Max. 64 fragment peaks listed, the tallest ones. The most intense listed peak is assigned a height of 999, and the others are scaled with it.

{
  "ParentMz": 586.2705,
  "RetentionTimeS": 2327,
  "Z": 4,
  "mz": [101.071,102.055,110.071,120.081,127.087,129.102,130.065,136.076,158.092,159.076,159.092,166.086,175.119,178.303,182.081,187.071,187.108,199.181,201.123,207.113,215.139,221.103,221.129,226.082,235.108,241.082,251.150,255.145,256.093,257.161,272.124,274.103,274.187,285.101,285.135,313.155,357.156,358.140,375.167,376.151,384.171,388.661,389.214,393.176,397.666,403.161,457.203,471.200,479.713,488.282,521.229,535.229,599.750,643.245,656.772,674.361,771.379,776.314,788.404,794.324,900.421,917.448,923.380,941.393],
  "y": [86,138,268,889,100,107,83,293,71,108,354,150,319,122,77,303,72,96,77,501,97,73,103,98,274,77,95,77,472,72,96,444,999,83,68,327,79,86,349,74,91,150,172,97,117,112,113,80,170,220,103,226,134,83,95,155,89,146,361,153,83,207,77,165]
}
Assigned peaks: 101.07 = imm. Q; 102.06 = imm. E; 110.07 = imm. H; 120.08 = imm. F; 158.09 = y1-NH3; 159.08 = internal GT; 159.09 = imm. W; 175.12 = y1; 221.10 = b2-CH4SO; 256.09 = internal DGT-H2O; 257.16 = y2-NH3; 274.10 = internal DGT; 274.19 = y2; 285.10 = b2; 357.16 = b9+++; 384.17 = b3; 388.66 = b7-H2O++; 389.21 = y3; 397.67 = b7++; 471.20 = b8++; 488.28 = y4; 521.23 = b4; 535.23 = b9++; 599.75 = b10++; 656.77 = b11++; 674.36 = y5; 771.38 = y6-NH3; 776.31 = b7-H2O; 788.40 = y6; 794.32 = b7; 900.42 = y7-NH3; 917.45 = y7; 923.38 = b8-H2O; 941.39 = b8
Interpretation: M[Oxidation]HVHDGTFQENIENWVDVR (99%)
Chemical formula: C101H148N30O33S
Monoisotopic mass: 2341.0546 Da
Precursor error: -0.7 ppm
Explained intensity: 62%
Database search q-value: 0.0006
Protein match: Basement membrane-specific heparan sulfate proteoglycan core protein-like (O3P69_003489, A0AAW0UHW4)
Taxon: Scylla paramamosain
Measured neutral mass: 2341.053 Da
Order taken from the database: M1-H2, D5-T7

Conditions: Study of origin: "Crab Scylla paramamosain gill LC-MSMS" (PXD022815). The sample was sourced from Scylla paramamosain. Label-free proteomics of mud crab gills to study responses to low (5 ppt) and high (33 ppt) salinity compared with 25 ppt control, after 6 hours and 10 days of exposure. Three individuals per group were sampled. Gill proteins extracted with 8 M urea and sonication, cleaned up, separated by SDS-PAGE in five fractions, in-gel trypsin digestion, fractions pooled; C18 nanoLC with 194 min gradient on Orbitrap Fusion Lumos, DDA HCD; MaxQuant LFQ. enzyme=trypsin. Spectra from Orbitrap Fusion Lumos, fragmentation method HCD.